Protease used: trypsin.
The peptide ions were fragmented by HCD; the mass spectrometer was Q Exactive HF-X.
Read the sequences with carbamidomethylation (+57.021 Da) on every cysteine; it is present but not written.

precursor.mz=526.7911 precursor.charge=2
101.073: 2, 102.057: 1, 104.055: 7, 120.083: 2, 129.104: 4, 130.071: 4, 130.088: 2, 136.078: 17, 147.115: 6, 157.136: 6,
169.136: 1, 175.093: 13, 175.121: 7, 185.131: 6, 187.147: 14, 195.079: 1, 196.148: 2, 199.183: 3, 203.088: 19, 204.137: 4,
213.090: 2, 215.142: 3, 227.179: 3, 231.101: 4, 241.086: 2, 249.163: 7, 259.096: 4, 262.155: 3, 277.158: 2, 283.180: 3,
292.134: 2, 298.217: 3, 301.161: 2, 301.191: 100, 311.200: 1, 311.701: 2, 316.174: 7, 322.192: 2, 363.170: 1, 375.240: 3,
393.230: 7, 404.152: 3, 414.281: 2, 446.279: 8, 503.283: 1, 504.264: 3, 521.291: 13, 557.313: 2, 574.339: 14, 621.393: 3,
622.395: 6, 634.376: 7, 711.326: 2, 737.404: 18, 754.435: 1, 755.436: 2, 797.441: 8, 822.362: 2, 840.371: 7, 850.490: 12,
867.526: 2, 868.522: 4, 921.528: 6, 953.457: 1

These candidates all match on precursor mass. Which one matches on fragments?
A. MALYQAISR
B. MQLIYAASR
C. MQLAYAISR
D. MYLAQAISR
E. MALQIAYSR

A, i.e. MALYQAISR. Ion matches (b and y): 10 for A, 3 for B, 5 for C, 6 for D and 8 for E.

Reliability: confident, 99%
Fragment annotation:
101.07 imm Q
104.06 imm M
136.08 imm Y
175.09 a2
175.12 y1
203.09 b2
262.16 y2
316.17 b3
363.17 int YQA
375.24 y3
446.28 y4
557.31 y5-NH3
574.34 y5
737.40 y6
850.49 y7
921.53 y8